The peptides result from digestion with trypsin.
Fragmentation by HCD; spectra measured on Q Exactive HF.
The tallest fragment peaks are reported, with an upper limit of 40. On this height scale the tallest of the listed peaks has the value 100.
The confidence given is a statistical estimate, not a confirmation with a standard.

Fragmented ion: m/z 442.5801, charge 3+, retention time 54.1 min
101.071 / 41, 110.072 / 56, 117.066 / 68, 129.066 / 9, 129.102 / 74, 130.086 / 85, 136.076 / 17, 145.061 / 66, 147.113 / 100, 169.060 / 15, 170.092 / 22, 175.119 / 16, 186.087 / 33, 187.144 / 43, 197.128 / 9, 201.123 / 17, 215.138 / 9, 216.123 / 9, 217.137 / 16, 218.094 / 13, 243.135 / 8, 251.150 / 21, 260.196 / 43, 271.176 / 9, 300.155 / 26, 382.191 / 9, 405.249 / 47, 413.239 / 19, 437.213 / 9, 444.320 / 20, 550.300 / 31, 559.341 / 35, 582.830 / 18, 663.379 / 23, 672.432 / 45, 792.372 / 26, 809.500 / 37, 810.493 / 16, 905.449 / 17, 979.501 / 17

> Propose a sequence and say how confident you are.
{"SGQMLHIDALIK": 0.99}

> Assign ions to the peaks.
y1 +K 147.113; y2 +I 260.196; y3++ +L 187.144; y4 +A 444.320; y5 +D 559.341; y6 +I 672.432; y7 +H 809.500; y7++ 405.249; b2 +SG 145.061; y1-H2O 129.102; y1-NH3 130.086; y10-NH3++ 582.830; a2 117.066; GQ internal 186.087; LH internal 251.150; IDA internal 300.155; MLH internal 382.191; IDAL internal 413.239; HIDA internal 437.213; imm(Q) 101.071; imm(H) 110.072

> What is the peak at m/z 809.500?
The ion y7 gives the peak at m/z 809.500; it corresponds to the last 7 residues (HIDALIK), charge 1+.